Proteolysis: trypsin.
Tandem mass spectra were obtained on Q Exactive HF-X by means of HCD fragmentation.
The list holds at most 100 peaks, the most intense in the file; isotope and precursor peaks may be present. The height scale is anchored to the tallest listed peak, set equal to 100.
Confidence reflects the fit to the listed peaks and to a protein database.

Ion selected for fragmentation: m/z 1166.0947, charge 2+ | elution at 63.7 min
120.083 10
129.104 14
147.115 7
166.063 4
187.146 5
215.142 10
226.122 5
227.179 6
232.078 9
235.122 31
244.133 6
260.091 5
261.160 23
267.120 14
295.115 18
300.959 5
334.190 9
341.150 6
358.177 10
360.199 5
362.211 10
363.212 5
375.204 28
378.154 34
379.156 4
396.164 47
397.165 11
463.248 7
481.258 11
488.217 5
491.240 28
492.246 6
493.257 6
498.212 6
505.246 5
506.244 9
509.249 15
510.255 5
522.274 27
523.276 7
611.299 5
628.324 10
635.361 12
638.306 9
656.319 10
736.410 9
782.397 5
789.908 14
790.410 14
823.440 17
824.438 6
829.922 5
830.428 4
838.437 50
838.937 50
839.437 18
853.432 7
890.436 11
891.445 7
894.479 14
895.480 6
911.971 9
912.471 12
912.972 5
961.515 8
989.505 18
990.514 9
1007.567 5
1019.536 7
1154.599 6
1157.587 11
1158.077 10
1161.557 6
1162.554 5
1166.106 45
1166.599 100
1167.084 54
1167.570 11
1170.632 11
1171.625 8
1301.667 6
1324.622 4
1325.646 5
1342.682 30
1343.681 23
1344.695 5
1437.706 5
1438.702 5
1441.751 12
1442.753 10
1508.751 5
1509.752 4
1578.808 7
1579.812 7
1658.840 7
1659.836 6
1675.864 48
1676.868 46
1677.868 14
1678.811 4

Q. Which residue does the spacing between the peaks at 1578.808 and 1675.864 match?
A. Taking the difference yields 97.056, in agreement with proline (P), residue mass 97.053.

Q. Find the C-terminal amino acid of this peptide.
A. Lysine, symbol K.

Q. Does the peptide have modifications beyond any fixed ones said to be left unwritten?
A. None to report.

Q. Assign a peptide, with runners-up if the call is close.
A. MYTLFPHVGDYLASTLFNNK (99%)

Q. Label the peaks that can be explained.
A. 120.08 = imm(F) | 129.10 = y1-H2O | 147.12 = y1 | 187.15 = int. TL-CO | 215.14 = int. TL | 235.12 = int. PH | 244.13 = y2-NH3 | 261.16 = y2 | 267.12 = a2 | 295.12 = b2 | 334.19 = int. PHV | 358.18 = y3-NH3 | 362.21 = int. TLF | 363.21 = int. TLF iso1 | 375.20 = y3 | 378.15 = b3-H2O | 379.16 = b3-H2O iso1 | 396.16 = b3 | 397.17 = b3 iso1 | 481.26 = a4 | 491.24 = b4-H2O | 492.25 = b4-H2O iso1 | 505.25 = y4-NH3 | 506.24 = int. PHVGD | 509.25 = b4 | 510.26 = b4 iso1 | 522.27 = y4 | 523.28 = y4 iso1 | 628.32 = a5 | 635.36 = y5 | 638.31 = b5-H2O | 656.32 = b5 | 736.41 = y6 | 789.91 = y14 2+ | 790.41 = y14 2+ iso1 | 823.44 = y7 | 824.44 = y7 iso1 | 829.92 = y15-NH3 2+ | 830.43 = y15-NH3 2+ iso1 | 838.44 = y15 2+ | 838.94 = y15 2+ iso1 | 839.44 = y15 2+ iso2 | 890.44 = b7 | 891.45 = b7 iso1 | 894.48 = y8 | 895.48 = y8 iso1 | 911.97 = y16 2+ | 912.47 = y16 2+ iso1 | 912.97 = y16 2+ iso2 | 961.52 = a8 | 989.51 = b8 | 990.51 = b8 iso1 | 1007.57 = y9 | 1157.59 = precursor-NH3 2+ | 1161.56 = b10 | 1162.55 = b10 iso1 | 1170.63 = y10 | 1171.63 = y10 iso1 | 1324.62 = b11 | 1325.65 = y12-NH3 | 1342.68 = y12 | 1343.68 = y12 iso1 | 1344.70 = y12 iso2 | 1437.71 = b12 | 1438.70 = b12 iso1 | 1441.75 = y13 | 1442.75 = y13 iso1 | 1508.75 = b13 | 1509.75 = b13 iso1 | 1578.81 = y14 | 1579.81 = y14 iso1 | 1658.84 = y15-NH3 | 1659.84 = y15-NH3 iso1 | 1675.86 = y15 | 1676.87 = y15 iso1 | 1677.87 = y15 iso2 | 1678.81 = b15-H2O

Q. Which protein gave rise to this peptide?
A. Short-chain dehydrogenase (CKN69_07555, A0A2R7ZZL5, Carnobacterium divergens), residues 248 to 267.

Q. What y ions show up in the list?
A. y1, y2, y3, y4, y5, y6, y7, y8, y9, y10, y12, y13, y14, y15 and y16.